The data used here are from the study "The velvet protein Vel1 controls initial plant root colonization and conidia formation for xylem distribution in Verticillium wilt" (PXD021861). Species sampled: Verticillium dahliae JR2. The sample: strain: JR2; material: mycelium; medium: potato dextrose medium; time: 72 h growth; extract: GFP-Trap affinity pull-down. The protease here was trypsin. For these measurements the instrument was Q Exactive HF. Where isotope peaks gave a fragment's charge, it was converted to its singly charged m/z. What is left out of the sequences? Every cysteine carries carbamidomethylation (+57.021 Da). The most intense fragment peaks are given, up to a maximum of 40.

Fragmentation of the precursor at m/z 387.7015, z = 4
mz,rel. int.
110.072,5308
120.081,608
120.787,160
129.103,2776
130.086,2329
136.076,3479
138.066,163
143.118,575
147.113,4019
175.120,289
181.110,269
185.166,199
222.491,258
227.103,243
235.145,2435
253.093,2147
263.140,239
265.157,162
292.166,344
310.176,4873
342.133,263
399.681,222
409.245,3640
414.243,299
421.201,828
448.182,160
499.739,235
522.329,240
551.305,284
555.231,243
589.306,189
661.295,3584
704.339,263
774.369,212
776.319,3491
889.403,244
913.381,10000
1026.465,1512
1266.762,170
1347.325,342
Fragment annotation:
110.072: imm H
129.103: y1-H2O
130.086: y1-NH3
136.076: imm Y
147.113: y1
227.103: int(PE)
235.145: int(VY-CO)
253.093: b2
263.140: int(VY)
292.166: y2-H2O
310.176: y2
342.133: int(PED)
399.681: b6^2
409.245: y3
522.329: y4
555.231: b4-NH3
913.381: b7
1026.465: b8
Sequences that fit: {"HDYRPEDLIVYK": "99%"}
Modifications: none
Monoisotopic mass: 1546.7780 Da
Share of listed intensity explained: 77%
Bonds covered: 7 of 11
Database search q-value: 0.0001
Order not shown by the fragments: H1-D2, Y3-E6